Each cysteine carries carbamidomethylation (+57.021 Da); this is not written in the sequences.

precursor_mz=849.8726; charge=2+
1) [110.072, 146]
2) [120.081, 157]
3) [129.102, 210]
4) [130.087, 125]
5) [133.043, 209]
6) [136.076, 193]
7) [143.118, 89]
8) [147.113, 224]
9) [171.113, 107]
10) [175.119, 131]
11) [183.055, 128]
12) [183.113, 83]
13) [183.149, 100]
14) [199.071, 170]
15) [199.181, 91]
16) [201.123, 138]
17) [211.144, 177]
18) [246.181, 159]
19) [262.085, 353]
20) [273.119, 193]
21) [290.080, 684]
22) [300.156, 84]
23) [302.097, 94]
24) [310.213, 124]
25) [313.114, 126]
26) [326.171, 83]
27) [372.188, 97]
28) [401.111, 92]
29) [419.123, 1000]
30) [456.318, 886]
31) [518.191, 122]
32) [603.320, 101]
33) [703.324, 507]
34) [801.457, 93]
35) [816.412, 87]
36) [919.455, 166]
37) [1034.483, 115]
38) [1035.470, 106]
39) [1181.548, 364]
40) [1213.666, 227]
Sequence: CEEVFN(+0.98)SCTDPLVK - confident, 99%
Mods: deamidation on N6
Theoretical neutral mass: 1697.7277 Da
Error: +1.7 ppm
Share of listed intensity explained: 64%
Backbone bonds with an ion: 8 of 13
Measured neutral mass: 1697.731 Da
Ion assignments: 147.11 y1, 246.18 y2, 456.32 y4, 919.46 y8, 1034.48 y9, 1181.55 y10, 290.08 b2, 419.12 b3, 518.19 b4, 129.10 y1-H2O, 130.09 y1-NH3, 401.11 b3-H2O, 133.04 a1, 262.09 a2, 183.15 int(PL-CO), 211.14 int(PL), 310.21 int(PLV), 326.17 int(DPL), 120.08 imm. F

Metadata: The study's record names Spodoptera frugiperda and Trichoplusia ni. Sample details: strain: Sf21; material: cells; extract: tryptic peptides, high pH reversed-phase prefractionated; method: MaxQuant Andromeda peak list, HCD FTMS. The proteins underwent trypsin digestion. The software merged each recognised isotope cluster into one peak at charge 1.